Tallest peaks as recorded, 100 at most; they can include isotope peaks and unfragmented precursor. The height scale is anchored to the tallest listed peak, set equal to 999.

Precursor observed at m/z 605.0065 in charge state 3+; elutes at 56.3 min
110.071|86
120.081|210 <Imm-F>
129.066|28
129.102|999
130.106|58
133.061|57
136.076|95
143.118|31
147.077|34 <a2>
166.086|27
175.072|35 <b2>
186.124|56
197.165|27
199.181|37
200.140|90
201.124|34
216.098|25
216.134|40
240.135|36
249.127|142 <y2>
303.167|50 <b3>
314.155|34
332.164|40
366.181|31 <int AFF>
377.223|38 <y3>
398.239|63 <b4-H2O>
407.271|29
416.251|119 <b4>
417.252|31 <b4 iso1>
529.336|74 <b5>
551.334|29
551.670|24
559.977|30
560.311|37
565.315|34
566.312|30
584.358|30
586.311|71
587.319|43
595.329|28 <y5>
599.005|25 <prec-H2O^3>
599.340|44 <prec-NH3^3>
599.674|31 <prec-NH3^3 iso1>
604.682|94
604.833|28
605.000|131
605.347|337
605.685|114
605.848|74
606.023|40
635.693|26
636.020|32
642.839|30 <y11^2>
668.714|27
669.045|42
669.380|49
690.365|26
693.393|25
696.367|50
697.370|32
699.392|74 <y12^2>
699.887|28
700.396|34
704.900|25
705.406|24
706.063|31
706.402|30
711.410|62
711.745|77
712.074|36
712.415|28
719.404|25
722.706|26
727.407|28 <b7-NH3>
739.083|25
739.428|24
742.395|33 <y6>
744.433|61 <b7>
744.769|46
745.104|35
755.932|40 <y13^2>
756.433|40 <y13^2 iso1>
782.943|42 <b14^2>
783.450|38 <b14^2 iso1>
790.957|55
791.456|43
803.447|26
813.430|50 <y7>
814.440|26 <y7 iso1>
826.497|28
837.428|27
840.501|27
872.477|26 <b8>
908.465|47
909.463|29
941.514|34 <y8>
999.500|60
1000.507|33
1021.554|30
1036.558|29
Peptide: SSKLISQQKAFFAKMV (0.99)
Mods: none; Elemental formula: C83H137N21O22S; Mass error: +0.5 ppm; Explained intensity: 26%; Cleavages seen: 11 of 15; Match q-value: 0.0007; Source protein: T-complex protein 1 subunit eta (CCT7, Q99832); Position in protein: 164-179

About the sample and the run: The study's record names Escherichia coli and Homo sapiens. Conditions of this sample: strain: A549; material: cells. Enzyme field: none; sample not digested. Data were collected with HCD fragmentation on Orbitrap Exploris 480.